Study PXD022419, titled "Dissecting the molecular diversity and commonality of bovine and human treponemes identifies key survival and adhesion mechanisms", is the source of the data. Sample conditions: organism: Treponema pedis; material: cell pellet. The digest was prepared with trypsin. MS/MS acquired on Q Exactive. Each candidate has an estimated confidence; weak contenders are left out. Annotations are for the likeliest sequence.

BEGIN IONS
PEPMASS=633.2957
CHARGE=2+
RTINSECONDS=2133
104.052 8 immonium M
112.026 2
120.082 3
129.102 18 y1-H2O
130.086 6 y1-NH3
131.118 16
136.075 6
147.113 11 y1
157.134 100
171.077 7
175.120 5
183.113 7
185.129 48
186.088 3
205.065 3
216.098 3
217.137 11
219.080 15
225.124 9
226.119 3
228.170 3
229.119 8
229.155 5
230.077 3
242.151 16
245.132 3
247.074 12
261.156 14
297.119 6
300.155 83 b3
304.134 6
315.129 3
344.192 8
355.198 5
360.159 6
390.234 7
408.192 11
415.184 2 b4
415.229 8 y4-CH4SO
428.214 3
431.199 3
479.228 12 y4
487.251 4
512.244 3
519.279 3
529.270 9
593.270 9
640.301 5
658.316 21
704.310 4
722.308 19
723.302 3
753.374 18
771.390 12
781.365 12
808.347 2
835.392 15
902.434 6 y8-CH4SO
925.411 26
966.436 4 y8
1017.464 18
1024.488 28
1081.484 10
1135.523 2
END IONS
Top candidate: ADIDTDRM[Oxidation]NAK
Assignment confidence: 0.80